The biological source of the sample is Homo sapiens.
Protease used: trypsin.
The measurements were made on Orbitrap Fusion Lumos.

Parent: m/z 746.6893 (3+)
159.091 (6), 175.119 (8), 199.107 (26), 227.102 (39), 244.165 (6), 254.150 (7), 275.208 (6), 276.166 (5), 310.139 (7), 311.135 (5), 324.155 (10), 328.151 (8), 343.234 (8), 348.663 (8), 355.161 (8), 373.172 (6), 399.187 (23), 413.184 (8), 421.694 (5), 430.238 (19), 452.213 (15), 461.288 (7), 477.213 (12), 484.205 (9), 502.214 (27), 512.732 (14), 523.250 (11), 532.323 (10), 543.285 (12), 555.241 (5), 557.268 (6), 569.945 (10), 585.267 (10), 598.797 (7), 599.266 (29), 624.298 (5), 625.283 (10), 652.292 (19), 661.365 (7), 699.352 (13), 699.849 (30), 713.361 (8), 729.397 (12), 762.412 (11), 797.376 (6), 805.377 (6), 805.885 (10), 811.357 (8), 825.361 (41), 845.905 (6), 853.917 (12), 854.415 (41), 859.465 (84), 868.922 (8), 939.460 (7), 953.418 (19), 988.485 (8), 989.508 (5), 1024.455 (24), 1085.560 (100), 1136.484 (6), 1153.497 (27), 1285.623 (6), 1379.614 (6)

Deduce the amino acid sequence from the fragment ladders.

The 3+ precursor ion, m/z 746.6893, has neutral mass 2237.046 Da.

y fragments, read from the C-terminus, starting with one water and one proton (19.018):
y2 275.208: +256.190 = maybe K + K
y3 461.288: +186.080 = W
y4 532.323: +71.035 = A
y5 661.365: +129.042 = E
y6 762.412: +101.047 = T
y7 859.465: +97.053 = P
y9 1085.560: +226.095 = a mass that would fit E + P
MH+ - last y ion: 1152.49 = residues not identified by this step

The b ladder begins at 1.007 (a proton) and is read from the N-terminus:
b ion 373.172: +372.165 = maybe W + W
b ion 502.214: +129.042 = E
b ion 599.266: +97.052 = P
b ion 825.361: +226.095 = a mass that would fit E + P
b ion 953.418: +128.057 = Q
b ion 1024.455: +71.037 = A
b ion 1153.497: +129.042 = E

Together the steps give [372.165 Da]EP[226.095 Da]QAE[226.095 Da]PTEAW[256.190 Da], with each open stretch written as its mass.

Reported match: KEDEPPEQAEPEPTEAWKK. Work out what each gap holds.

372.165: KED, 372.164 by calculation
226.095: PE, 226.095 by calculation
226.095: PE, 226.095 by calculation
256.190: KK, 256.190 by calculation
The whole peptide comes to 2237.049 Da, against 2237.046 measured.

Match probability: 0.99
Annotation:
- Imm-W, 159.091
- int(PT), 199.107
- int(EP), 227.102
- y2+, 275.208
- int(EPT-H2O), 310.139
- int(EPP), 324.155
- int(EPT), 328.151
- b6++, 348.663
- b3-H2O+, 355.161
- b3+, 373.172
- int(PTEA), 399.187
- b7++, 413.184
- y7++, 430.238
- int(PPEQ), 452.213
- y3+, 461.288
- b8++, 477.213
- b4-H2O+, 484.205
- b4+, 502.214
- b9++, 512.732
- int(PPEQA), 523.250
- y4+, 532.323
- y9++, 543.285
- int(PEQAE), 555.241
- int(PTEAW), 585.267
- y10-H2O++, 598.797
- b5+, 599.266
- int(PEPTEA), 625.283
- int(PPEQAE), 652.292
- y5+, 661.365
- int(PTEAWK), 713.361
- y6+, 762.412
- b7+, 825.361
- y7+, 859.465
- y15++, 868.922
- b8+, 953.418
- b9+, 1024.455
- y9+, 1085.560
- b10+, 1153.497